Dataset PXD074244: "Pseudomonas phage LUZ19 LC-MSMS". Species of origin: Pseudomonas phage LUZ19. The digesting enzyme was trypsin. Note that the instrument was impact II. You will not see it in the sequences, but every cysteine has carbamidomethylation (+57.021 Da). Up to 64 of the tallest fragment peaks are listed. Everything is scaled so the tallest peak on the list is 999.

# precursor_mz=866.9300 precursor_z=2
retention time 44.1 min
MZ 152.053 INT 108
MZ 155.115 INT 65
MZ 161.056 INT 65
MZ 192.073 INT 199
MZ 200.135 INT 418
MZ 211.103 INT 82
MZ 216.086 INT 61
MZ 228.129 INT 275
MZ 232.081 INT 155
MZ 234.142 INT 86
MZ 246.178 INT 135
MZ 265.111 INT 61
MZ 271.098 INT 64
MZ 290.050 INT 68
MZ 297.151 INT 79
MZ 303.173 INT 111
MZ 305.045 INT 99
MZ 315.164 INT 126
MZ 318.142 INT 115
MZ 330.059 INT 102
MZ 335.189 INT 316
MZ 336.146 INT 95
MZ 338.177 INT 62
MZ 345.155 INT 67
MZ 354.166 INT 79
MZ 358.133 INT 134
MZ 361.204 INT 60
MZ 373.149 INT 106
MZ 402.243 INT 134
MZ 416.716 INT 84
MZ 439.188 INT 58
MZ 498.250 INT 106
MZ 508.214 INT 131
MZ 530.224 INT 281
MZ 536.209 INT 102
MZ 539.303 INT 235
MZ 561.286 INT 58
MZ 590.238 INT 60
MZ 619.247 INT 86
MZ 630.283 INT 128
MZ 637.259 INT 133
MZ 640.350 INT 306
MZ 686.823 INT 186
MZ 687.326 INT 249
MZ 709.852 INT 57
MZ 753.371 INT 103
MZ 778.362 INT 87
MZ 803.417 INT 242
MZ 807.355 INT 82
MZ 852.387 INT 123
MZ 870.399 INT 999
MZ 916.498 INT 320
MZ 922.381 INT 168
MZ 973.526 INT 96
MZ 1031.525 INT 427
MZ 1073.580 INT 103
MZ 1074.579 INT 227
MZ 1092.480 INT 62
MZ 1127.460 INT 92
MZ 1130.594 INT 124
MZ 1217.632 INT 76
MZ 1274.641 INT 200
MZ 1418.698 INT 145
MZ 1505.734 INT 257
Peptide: NLSGSGSVDLYTHVQR, 99%
Formula: C73H117N23O26
Calculated monoisotopic mass: 1731.8540 Da
Matched intensity: 30%
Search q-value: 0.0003
From protein: Head-tail connector protein (gp30, A9J7B4)
Organism: Pseudomonas phage
Order not fixed by the main ion series: N1-L2, G4-S5, Q15-R16
What each peak is: 303.173 [y2 +QR]; 402.243 [y3 +V]; 539.303 [y4 +H]; 640.350 [y5 +T]; 803.417 [y6 +Y]; 916.498 [y7 +L]; 1031.525 [y8 +D]; 1130.594 [y9 +V]; 1217.632 [y10 +S]; 1274.641 [y11 +G]; 1418.698 [y13 +GS]; 709.852 [y13++]; 1505.734 [y14 +S]; 753.371 [y14++]; 315.164 [b3 +NLS]; 297.151 [b3-H2O]